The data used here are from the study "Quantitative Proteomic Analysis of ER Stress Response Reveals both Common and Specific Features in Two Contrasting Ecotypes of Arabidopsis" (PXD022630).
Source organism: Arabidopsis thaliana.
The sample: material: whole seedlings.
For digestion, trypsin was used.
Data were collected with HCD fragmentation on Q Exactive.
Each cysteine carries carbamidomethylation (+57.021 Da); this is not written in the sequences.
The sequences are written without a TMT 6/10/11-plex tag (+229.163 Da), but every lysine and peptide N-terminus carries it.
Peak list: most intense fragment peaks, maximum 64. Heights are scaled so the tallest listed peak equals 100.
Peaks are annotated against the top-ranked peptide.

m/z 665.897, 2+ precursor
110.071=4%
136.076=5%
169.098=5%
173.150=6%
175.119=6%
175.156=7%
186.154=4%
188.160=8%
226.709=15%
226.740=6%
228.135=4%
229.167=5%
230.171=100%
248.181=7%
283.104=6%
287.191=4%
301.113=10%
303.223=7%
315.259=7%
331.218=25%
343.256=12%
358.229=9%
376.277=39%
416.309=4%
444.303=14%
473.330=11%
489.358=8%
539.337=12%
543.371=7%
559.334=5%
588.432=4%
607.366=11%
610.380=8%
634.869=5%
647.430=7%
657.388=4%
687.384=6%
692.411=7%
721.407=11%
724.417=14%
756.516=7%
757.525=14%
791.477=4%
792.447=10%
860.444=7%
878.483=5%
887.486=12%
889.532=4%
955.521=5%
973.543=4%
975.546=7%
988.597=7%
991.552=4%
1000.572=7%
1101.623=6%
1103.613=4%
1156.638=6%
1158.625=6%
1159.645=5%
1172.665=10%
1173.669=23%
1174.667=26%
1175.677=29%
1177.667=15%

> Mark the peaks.
376.277: y1+, 539.337: y2+, 610.380: y3+, 724.417: y4+, 887.486: y5+, 1000.572: y6+, 331.218: b1+, 444.303: b2+, 607.366: b3+, 721.407: b4+, 792.447: b5+, 955.521: b6+, 303.223: a1+, 416.309: a2+, 657.388: p-NH3++, 136.076: imm(Y), 230.171: whole tag

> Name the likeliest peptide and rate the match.
#1 TLYNAYK - confident

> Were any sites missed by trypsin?
None were missed.

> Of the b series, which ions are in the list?
b1, b2, b3, b4, b5 and b6.